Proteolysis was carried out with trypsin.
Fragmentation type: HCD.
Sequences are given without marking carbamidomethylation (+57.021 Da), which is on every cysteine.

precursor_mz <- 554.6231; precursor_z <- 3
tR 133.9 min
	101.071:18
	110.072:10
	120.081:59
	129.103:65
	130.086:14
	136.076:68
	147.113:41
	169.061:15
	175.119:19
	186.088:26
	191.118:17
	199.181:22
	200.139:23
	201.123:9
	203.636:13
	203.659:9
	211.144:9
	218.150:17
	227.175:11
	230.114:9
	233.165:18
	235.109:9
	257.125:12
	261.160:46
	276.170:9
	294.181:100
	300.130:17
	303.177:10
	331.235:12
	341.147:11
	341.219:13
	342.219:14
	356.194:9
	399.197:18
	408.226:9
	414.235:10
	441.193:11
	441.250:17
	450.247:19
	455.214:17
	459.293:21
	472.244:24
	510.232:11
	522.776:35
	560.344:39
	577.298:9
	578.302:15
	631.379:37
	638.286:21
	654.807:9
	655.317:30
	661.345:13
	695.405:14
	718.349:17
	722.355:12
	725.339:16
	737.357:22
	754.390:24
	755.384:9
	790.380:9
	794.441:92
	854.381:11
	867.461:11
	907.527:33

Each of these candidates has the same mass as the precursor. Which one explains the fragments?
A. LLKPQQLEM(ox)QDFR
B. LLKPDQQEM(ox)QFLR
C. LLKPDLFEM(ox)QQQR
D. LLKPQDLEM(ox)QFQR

Candidate D: LLKPQDLEM(ox)QFQR. The number of matched b and y ions is 3 for A, 4 for B, 4 for C and 9 for D.

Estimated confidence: strong, 90%
Marked peaks:
y1	175.12
y2	303.18
y3	450.25
y4	578.30
y5	725.34
y6	854.38
y11²⁺	718.35
b2	227.18
b6	695.41
y5-CH4SO	661.35
y6-CH4SO	790.38
b4-NH3²⁺	218.15
a2	199.18
Q immonium	101.07
F immonium	120.08
Probably co-isolated: GQNVQQVIYATGALAK, charge 3, m/z 554.31; its peaks: y1 147.11, b2 186.09, b3 300.13, y3 331.24, b4 399.20, y5 459.29, y6 560.34, y7 631.38, b6 655.32, y8 794.44, b8 867.46, y9 907.53